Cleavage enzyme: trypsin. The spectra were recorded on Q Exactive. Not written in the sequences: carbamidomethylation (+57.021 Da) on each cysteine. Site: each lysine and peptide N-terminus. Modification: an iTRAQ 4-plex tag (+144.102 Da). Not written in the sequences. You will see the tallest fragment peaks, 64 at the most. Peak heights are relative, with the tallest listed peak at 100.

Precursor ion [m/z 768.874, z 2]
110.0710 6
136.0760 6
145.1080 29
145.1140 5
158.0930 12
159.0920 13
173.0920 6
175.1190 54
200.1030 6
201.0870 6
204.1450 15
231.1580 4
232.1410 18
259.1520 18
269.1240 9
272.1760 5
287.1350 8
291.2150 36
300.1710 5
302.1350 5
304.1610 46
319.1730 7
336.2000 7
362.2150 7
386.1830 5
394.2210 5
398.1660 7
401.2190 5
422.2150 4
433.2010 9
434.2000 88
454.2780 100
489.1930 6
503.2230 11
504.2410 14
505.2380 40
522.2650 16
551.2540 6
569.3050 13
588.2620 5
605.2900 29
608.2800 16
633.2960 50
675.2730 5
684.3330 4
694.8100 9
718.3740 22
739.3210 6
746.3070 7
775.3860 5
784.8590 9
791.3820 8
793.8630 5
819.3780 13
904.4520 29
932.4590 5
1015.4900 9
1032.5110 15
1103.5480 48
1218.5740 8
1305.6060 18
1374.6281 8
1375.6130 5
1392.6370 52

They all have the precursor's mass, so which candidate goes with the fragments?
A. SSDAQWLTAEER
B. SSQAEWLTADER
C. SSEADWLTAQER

Selected: A, SSDAQWLTAEER.

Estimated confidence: 0.99
Peak assignments: tag ion at 145.11; y1-NH3 at 158.09; W immonium at 159.09; internal-TA at 173.09; y1 at 175.12; internal-AQ at 200.10; internal-AE at 201.09; a1 at 204.15; b1 at 232.14; internal-WL-CO at 272.18; y2-NH3 at 287.14; internal-WL at 300.17; internal-TAE at 302.14; y2 at 304.16; b2 at 319.17; internal-AQW at 386.18; internal-WLT at 401.22; y3 at 433.20; b3 at 434.20; y4 at 504.24; b4 at 505.24; y5-NH3 at 588.26; y5 at 605.29; b5 at 633.30; y6 at 718.37; a6 at 791.38; b6 at 819.38; y7 at 904.45; b7 at 932.46; b8-H2O at 1015.49; y8 at 1032.51; y9 at 1103.55; y10 at 1218.57; y11 at 1305.61